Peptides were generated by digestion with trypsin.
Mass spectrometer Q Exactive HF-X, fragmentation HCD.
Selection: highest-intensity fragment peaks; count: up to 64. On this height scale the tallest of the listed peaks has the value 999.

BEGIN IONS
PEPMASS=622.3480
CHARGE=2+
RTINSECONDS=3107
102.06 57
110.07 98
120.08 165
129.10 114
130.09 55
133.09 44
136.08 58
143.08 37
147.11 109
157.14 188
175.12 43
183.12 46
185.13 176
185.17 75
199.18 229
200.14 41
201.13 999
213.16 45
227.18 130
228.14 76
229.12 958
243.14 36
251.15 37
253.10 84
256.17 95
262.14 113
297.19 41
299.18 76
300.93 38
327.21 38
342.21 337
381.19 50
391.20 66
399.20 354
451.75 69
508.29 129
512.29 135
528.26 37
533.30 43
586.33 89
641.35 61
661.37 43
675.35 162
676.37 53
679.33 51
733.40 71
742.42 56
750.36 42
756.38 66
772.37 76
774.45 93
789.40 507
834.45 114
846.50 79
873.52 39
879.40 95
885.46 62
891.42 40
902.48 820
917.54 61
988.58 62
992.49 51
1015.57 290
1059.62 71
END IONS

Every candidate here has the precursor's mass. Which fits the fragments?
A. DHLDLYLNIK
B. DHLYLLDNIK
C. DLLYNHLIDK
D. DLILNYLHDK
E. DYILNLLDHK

Best fit: D

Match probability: 0.99
Assigned peaks:
immonium H	110.07
y1-H2O	129.10
y1-NH3	130.09
immonium Y	136.08
y1	147.11
int LI-CO	199.18
int LN-CO	200.14
a2	201.13
int LI	227.18
int LN	228.14
b2	229.12
int LH	251.15
int HD	253.10
y2	262.14
b3	342.21
y3-H2O	381.19
int LNY	391.20
y3	399.20
y7²⁺	451.75
y8²⁺	508.29
y4	512.29
int NYLH	528.26
y5	675.35
y6-NH3	772.37
y6	789.40
y7-NH3	885.46
y7	902.48
y8	1015.57
Probable co-eluting peptide: ALAAAGLEVTSIK, 2+, precursor 622.37. Ions: b2 185.13, b3 256.17, b4 327.21, y8 846.50, y9 917.54, y10 988.58, y11 1059.62